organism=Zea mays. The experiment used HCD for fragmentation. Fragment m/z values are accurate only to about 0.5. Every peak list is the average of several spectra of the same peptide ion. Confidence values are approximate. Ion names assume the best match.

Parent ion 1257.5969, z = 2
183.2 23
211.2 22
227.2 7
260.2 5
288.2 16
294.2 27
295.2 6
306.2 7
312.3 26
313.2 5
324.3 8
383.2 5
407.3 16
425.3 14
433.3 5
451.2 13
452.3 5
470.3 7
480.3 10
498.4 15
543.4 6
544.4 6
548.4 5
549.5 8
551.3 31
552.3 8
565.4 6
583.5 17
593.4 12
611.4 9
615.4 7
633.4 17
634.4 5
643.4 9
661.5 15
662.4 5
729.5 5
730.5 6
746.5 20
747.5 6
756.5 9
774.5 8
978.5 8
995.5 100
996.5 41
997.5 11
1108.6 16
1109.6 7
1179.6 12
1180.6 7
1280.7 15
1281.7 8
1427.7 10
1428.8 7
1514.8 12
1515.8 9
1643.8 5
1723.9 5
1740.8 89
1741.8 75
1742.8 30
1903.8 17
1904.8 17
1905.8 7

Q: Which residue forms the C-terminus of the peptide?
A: Arginine, i.e. R.

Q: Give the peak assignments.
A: 183.2 a2 | 211.2 b2 | 288.2 y2-H2O | 324.3 b3 | 407.3 b4-H2O | 425.3 b4 | 551.3 y4 | 552.3 y4 iso1 | 583.5 a5 | 593.4 b5-H2O | 611.4 b5 | 746.5 a6 | 756.5 b6-H2O | 774.5 b6 | 978.5 y8-NH3 | 995.5 y8 | 996.5 y8 iso1 | 1108.6 y9 | 1109.6 y9 iso1 | 1179.6 y10 | 1180.6 y10 iso1 | 1280.7 y11 | 1281.7 y11 iso1 | 1427.7 y12 | 1428.8 y12 iso1 | 1514.8 y13 | 1515.8 y13 iso1 | 1643.8 y14 | 1723.9 y15-NH3 | 1740.8 y15 | 1741.8 y15 iso1 | 1903.8 y16 | 1904.8 y16 iso1

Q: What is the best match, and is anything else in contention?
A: LPITWYPESFTAIPMTDMNMR (0.99)

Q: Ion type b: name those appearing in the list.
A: b2, b3, b4, b5 and b6.